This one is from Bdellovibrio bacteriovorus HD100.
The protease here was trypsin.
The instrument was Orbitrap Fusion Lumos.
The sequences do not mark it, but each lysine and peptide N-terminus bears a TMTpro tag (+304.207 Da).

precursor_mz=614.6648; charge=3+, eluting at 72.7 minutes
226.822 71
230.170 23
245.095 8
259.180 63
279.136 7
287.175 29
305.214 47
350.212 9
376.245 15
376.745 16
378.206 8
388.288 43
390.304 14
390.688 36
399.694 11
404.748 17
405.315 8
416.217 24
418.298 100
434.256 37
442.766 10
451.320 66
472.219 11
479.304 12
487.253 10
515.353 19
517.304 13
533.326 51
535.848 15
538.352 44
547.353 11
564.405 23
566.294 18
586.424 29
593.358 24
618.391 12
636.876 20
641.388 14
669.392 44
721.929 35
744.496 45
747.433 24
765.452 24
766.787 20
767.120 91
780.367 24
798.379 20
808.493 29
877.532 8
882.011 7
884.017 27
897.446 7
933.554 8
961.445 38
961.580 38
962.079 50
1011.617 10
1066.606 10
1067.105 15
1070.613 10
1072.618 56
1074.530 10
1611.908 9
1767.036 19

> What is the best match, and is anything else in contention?
M[Oxidation]NMTYLVMSK
Confidence: 0.95

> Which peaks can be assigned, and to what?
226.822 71 unassigned
230.170 23 unassigned
245.095 8 unassigned
259.180 63 unassigned
279.136 7 unassigned
287.175 29 unassigned
305.214 47 tag ion
350.212 9 unassigned
376.245 15 unassigned
376.745 16 unassigned
378.206 8 unassigned
388.288 43 unassigned
390.304 14 unassigned
390.688 36 unassigned
399.694 11 unassigned
404.748 17 unassigned
405.315 8 unassigned
416.217 24 unassigned
418.298 100 unassigned
434.256 37 unassigned
442.766 10 unassigned
451.320 66 y1
472.219 11 unassigned
479.304 12 unassigned
487.253 10 unassigned
515.353 19 unassigned
517.304 13 unassigned
533.326 51 unassigned
535.848 15 unassigned
538.352 44 y2
547.353 11 unassigned
564.405 23 unassigned
566.294 18 b2
586.424 29 unassigned
593.358 24 unassigned
618.391 12 unassigned
636.876 20 unassigned
641.388 14 unassigned
669.392 44 y3
721.929 35 unassigned
744.496 45 unassigned
747.433 24 unassigned
765.452 24 unassigned
766.787 20 unassigned
767.120 91 unassigned
780.367 24 b4-H2O
798.379 20 b4
808.493 29 unassigned
877.532 8 unassigned
882.011 7 unassigned
884.017 27 unassigned
897.446 7 b5-CH4SO
933.554 8 unassigned
961.445 38 b5
961.580 38 unassigned
962.079 50 unassigned
1011.617 10 unassigned
1066.606 10 unassigned
1067.105 15 unassigned
1070.613 10 unassigned
1072.618 56 unassigned
1074.530 10 b6
1611.908 9 unassigned
1767.036 19 unassigned

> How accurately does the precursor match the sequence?
Calculation gives m/z 614.6655, hence an error of -1.1 ppm.

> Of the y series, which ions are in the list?
y1, y2 and y3.